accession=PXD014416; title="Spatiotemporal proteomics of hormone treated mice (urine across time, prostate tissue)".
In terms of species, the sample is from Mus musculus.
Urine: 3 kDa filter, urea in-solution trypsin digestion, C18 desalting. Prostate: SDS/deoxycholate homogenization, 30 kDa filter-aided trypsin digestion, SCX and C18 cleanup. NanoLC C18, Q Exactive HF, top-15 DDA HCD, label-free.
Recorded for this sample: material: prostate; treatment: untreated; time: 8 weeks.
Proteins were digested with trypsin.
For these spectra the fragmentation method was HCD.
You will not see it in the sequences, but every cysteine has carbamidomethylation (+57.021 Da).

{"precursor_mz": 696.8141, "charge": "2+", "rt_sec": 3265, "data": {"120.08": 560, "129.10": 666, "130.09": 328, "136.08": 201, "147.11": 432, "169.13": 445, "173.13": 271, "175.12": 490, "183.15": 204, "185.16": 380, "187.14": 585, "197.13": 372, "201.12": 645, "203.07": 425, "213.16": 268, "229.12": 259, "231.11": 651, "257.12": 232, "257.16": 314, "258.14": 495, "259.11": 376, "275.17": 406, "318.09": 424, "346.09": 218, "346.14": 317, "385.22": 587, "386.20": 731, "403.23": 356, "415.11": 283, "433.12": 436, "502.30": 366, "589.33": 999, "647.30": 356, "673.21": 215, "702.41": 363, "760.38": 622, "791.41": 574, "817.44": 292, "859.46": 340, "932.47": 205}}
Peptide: [Gln->pyro-Glu]-QFSDDDLSVQQK [almost certain, 99%]
Molecular formula: C59H89N15O24 | Error: -4.9 ppm | Matched intensity: 69% | Backbone bonds with an ion: 10 of 11 | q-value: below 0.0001 | Observed mass: 1391.614 Da
Interpreted peaks: 589.33 [y5], 386.20 [y3-NH3], 129.10 [y1-H2O], 231.11 [a2], 201.12 [int(LS)], 385.22 [y3-H2O], 120.08 [Imm-F], 258.14 [y2-NH3], 433.12 [int(SDDD)], 147.11 [y1], 203.07 [int(SD)], 318.09 [int(SDD)], 275.17 [y2], 259.11 [b2], 502.30 [y4], 702.41 [y6], 403.23 [y3], 130.09 [y1-NH3], 346.14 [b3], 257.16 [y2-H2O], 817.44 [y7], 173.13 [int(LS-CO)], 229.12 [int(DL)], 257.12 [int(QQ)], 346.09 [int(DDD)], 673.21 [b6-H2O], 932.47 [y8]